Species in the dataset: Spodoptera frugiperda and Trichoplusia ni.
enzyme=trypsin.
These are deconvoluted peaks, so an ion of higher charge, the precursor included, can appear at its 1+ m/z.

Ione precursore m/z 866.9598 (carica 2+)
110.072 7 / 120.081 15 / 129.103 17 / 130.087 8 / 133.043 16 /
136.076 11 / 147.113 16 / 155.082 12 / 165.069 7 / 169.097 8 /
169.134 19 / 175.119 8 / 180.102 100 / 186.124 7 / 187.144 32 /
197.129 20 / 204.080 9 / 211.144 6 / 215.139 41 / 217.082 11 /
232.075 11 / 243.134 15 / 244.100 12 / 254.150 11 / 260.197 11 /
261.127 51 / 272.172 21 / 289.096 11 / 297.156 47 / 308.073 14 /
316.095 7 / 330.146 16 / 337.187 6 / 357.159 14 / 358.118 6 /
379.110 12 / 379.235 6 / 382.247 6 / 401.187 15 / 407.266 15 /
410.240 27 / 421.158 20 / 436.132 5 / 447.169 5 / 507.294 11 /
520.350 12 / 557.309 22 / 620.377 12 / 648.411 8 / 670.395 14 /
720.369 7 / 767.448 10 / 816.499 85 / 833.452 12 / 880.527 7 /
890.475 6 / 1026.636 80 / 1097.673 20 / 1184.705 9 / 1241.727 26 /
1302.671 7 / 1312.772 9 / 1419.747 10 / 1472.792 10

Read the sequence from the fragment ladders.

Taking the precursor at m/z 866.9598 with its charge of 2+, we get a neutral mass of 1731.905 Da.

y series, C-terminal residue first, counted from water plus a proton (19.018):
y1 147.113: +128.095 = K
y2 260.197: +113.084 = L/I
y3 407.266: +147.069 = F
y4 520.350: +113.084 = L/I
y5 648.411: +128.061 = Q
y7 816.499: +168.088 = a gap, perhaps A + P
y9 1026.636: +210.137 = a gap, perhaps L/I + P
y10 1097.673: +71.037 = A
y11 1184.705: +87.032 = S
y12 1241.727: +57.022 = G
y13 1312.772: +71.045 = A
y14 1472.792: +160.020 = C(+57.02)
Subtracting the last y ion from MH+: 260.12 = a gap, perhaps L/I + M(+15.99), or P + Y

For the b series, read from the N-terminus and start from a proton (1.007):
b2 261.127: +260.120 = a gap, perhaps L/I + M(+15.99), or P + Y
b3 421.158: +160.031 = C(+57.02)

These steps get as far as [260.120 Da]C(+57.02)AGSA[210.137 Da][168.088 Da]QLFLK, leaving the gaps open. L = Leu or Ile.

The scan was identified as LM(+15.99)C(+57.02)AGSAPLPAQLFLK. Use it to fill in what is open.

- LM(+15.99): calculated 260.119, observed 260.120
- PL: calculated 210.137, observed 210.137
- PA: calculated 168.090, observed 168.088
The peptide's calculated mass is 1731.905 Da.

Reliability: 99%
Ions assigned:
imm(F) 120.081
y1-18 129.103
y1-17 130.087
imm(C(cam)) 133.043
y1 147.113
b2-64 197.129
y2 260.197
b2 261.127
C(+57.02)AG internal 289.096
PAQ internal 297.156
b3-64 357.159
M(+15.99)C(+57.02)A internal 379.110
APLP internal 379.235
y3 407.266
LPAQ internal 410.240
b3 421.158
M(+15.99)C(+57.02)AG internal 436.132
PLPAQ internal 507.294
y4 520.350
PAQLF internal 557.309
PLPAQL internal 620.377
y5 648.411
PAQLFL internal 670.395
y7 816.499
y9 1026.636
y10 1097.673
y11 1184.705
y12 1241.727
y13 1312.772
y14 1472.792